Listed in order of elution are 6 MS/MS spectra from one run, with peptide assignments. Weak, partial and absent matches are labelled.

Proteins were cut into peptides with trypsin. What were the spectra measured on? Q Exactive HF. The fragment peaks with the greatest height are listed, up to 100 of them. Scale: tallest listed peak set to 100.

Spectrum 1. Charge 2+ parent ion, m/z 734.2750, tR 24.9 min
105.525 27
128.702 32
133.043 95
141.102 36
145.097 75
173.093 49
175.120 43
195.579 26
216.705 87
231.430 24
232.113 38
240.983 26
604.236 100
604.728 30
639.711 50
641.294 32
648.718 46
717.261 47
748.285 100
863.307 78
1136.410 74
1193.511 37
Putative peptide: unknown
Measured neutral mass: 1466.535 Da

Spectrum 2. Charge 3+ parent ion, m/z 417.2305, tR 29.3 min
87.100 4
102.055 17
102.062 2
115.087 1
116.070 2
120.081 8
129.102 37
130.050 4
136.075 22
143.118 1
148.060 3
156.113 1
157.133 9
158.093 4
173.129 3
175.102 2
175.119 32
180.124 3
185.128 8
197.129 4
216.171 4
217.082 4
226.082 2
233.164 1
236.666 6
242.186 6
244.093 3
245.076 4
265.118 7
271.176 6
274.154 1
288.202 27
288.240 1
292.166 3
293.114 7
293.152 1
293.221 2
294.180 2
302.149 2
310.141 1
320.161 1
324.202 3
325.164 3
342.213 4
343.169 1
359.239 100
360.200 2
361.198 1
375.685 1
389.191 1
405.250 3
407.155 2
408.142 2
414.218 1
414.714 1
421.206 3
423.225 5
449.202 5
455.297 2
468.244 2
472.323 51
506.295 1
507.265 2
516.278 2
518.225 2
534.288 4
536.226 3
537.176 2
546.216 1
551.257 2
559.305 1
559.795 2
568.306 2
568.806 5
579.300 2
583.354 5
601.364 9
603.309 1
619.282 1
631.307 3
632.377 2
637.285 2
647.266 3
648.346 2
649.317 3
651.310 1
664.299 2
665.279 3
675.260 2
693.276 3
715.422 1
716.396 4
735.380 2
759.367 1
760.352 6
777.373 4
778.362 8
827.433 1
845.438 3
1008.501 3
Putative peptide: RIYC(+57.02)NALALR, speculative, 30% / something unlisted, fair, 70%
Measured neutral mass: 1248.670 Da
Identified fragments: 359.239 (y3), 472.323 (y4), 175.119 (y1), 288.202 (y2), 136.075 (immonium Y), 157.133 (internal-AL-CO), 185.128 (internal-AL), 778.362 (b6), 271.176 (y2-NH3), 236.666 (y4 2+), 760.352 (b6-H2O), 158.093 (y1-NH3), 342.213 (y3-NH3), 180.124 (y3 2+), 455.297 (y4-NH3)

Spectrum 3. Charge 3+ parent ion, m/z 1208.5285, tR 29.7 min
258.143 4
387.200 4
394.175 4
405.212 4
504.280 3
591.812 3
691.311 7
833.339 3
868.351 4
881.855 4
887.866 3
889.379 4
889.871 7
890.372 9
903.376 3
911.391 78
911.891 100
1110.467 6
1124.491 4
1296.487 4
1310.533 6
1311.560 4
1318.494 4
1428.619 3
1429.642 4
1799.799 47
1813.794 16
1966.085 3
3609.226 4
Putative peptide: unassigned
Measured neutral mass: 3622.564 Da

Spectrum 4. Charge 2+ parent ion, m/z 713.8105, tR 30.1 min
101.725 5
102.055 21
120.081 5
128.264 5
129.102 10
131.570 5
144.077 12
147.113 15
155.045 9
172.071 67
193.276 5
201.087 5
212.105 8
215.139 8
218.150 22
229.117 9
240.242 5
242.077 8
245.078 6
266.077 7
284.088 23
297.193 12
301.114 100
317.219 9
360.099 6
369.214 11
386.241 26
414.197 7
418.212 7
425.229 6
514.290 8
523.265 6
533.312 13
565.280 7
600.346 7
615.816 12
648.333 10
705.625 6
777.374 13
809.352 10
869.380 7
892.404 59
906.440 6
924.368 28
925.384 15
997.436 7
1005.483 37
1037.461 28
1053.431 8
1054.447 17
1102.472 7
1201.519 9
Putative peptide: unassigned
Measured neutral mass: 1425.606 Da

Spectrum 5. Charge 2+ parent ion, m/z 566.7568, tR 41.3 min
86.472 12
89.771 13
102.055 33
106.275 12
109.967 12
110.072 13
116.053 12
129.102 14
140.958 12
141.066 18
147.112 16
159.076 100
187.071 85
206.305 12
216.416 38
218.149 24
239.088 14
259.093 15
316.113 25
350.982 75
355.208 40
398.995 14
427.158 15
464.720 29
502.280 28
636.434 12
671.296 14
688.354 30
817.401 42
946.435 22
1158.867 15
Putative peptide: no reliable match
Measured neutral mass: 1131.499 Da

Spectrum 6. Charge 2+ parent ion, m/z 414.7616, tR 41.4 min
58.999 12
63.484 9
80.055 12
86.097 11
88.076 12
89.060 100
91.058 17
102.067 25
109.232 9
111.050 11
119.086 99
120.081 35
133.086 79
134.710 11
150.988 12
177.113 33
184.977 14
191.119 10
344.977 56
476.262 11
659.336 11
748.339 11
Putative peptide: none found
Measured neutral mass: 827.509 Da